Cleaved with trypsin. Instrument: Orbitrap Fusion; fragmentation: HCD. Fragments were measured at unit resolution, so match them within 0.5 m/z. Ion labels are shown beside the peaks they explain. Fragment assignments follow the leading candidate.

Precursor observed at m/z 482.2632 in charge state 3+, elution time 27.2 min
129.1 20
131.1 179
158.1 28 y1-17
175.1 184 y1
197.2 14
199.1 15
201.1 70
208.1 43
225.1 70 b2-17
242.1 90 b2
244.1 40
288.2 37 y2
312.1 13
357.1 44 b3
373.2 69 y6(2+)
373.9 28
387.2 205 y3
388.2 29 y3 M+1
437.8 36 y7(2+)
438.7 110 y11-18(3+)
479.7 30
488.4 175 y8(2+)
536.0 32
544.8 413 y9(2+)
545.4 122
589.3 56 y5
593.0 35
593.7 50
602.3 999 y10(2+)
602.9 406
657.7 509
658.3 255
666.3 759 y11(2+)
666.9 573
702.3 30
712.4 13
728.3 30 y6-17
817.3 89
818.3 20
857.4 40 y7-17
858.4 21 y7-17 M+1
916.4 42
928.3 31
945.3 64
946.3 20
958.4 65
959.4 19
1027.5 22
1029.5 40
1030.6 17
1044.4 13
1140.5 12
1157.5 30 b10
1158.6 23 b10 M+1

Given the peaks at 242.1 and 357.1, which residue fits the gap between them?
The gap comes to 115.0. The residue that fits is aspartate (D), residue mass 115.0.

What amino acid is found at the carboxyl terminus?
Arginine [R].

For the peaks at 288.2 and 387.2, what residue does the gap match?
Taking the difference yields 99.0, in agreement with valine (V), residue mass 99.1.

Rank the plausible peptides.
#1 IQDLTERSDVLR, 0.99